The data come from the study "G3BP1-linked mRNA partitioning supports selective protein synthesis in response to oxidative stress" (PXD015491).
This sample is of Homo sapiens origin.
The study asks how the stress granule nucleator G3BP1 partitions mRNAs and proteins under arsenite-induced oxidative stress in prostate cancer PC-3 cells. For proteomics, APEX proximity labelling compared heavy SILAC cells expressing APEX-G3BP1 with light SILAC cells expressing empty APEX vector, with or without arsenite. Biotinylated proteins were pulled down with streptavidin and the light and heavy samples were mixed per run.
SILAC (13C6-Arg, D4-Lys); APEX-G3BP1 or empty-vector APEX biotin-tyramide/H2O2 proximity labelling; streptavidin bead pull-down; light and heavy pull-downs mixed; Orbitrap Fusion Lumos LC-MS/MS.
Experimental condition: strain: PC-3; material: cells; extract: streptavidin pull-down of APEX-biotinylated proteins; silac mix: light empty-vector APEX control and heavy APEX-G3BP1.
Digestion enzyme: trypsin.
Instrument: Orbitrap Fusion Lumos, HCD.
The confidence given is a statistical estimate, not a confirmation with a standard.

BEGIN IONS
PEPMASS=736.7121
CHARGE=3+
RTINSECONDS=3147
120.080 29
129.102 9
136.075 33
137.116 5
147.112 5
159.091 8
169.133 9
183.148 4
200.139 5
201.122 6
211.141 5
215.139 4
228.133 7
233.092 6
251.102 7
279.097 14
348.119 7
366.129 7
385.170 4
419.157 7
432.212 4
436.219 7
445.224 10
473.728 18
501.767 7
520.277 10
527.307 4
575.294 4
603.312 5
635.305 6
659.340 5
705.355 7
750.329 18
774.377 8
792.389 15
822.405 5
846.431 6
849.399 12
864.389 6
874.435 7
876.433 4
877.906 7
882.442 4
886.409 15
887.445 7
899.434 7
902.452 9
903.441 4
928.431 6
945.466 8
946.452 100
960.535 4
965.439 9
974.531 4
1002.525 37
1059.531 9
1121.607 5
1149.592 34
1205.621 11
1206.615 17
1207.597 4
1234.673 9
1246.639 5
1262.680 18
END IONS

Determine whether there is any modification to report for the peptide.
Yes. On the peptide: a heavy SILAC label on R1 and a heavy SILAC label on R19.

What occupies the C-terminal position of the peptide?
R = arginine.

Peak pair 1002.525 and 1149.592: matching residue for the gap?
Subtraction gives 147.067, which matches the residue mass of phenylalanine (F) (147.068).

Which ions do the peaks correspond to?
- 520.277: y4
- 635.305: y5
- 750.329: y6
- 849.399: y7
- 946.452: y8
- 473.728: y8(2+)
- 1059.531: y9
- 1206.615: y10
- 705.355: b6
- 792.389: b7
- 445.224: b8(2+)
- 1002.525: b9
- 501.767: b9(2+)
- 1149.592: b10
- 575.294: b10(2+)
- 1262.680: b11
- 928.431: y8-H2O
- 774.377: b7-H2O
- 436.219: b8-H2O(2+)
- 974.531: a9
- 120.080: imm. F

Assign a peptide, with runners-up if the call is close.
R[Label:13C(6)15N(4)]PTPQDSPIFLPVDDTSFR[Label:13C(6)15N(4)] (prob. 99%)

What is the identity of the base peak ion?
That peak, m/z 946.452, is y8: the last 8 residues (PVDDTSFR), charge 1+.

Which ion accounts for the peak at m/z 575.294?
The peak at m/z 575.294 is b10(2+): the first 10 residues (RPTPQDSPIF), charge 2+.

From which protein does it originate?
Fatty acid synthase (FASN, P49327), residues 1405 to 1423.